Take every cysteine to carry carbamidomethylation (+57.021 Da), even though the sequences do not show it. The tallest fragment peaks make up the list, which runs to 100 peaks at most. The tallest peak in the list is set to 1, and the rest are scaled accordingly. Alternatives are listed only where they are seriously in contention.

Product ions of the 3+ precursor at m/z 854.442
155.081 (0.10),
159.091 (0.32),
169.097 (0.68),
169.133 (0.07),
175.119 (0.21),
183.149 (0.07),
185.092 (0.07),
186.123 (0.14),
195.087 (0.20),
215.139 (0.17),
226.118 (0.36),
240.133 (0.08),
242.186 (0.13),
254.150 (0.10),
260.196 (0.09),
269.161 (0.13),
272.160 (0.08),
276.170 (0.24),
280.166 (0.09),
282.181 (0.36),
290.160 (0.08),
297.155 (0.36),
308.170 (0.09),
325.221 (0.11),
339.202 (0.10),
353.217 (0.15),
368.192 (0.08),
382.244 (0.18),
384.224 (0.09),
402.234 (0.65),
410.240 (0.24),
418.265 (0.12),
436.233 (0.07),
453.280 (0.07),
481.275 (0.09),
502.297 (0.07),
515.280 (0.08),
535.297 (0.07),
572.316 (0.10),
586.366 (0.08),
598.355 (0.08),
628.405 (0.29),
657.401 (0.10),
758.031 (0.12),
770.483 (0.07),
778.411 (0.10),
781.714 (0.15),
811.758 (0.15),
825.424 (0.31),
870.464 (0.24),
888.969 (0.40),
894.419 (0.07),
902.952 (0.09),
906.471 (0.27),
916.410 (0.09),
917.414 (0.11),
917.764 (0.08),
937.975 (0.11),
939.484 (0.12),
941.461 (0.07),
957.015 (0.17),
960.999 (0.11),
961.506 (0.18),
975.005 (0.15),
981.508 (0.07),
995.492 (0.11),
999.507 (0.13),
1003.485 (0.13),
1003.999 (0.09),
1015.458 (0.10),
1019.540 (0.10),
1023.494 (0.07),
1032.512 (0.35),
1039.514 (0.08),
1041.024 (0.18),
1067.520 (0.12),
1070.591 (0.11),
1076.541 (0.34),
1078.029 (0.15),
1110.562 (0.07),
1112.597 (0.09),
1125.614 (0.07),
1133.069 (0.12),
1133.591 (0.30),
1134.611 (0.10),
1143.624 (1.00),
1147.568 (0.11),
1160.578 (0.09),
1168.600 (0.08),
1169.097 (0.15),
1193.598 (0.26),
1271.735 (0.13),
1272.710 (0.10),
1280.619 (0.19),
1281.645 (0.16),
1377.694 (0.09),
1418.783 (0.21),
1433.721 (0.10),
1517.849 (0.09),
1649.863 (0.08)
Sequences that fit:
#1 GAPALACGNTMVFKPSETTPLSALK (firm, 99%)
Modifications: only the fixed ones
Molecular formula: C112H185N29O35S2
Calculated mass: 2560.3029 Da
Matched intensity: 37%
Bonds covered: 12 of 24
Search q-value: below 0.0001
Protein match: Betaine-aldehyde dehydrogenase (betB, Q5LWM7)
Protein positions: 163-187
Protein's organism: Ruegeria pomeroyi
Precursor neutral mass: 2560.304 Da
Fragment annotation:
1143.624: y11
297.155: b4
282.181: internal PAL
226.118: b3
1032.512: y19-NH3^2
1076.541: y20^2
628.405: y6
410.240: b5
1418.783: y13
382.244: a5
961.506: y18^2+i
1041.024: y19^2
353.217: internal APAL
1169.097: y22^2+i
811.758: y23^3
269.161: a4
242.186: y2-H2O
418.265: y4
960.999: y18^2
254.150: internal LSA-H2O
572.316: y11^2
260.196: y2
481.275: b6
1517.849: y14
515.280: y10-NH3^2
272.160: internal LSA
240.133: internal APA
1168.600: y22^2
453.280: a6
1125.614: y11-H2O
Likely co-fragmented peptide: HGIQVLSPQVGDRFDPQMHEAMFEAPVPGTK (4+), giving b2 195.087, b3 308.170, y4 402.234, b4 436.233, b5 535.297, y6 598.355

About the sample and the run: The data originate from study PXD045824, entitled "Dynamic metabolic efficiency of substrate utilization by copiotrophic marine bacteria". The study's record names Alteromonas macleodii and Ruegeria pomeroyi DSS-3. Experimental condition: strain: DSS-3; material: cells; medium: acetate. Digestion protease: trypsin. Data acquired on Orbitrap Fusion.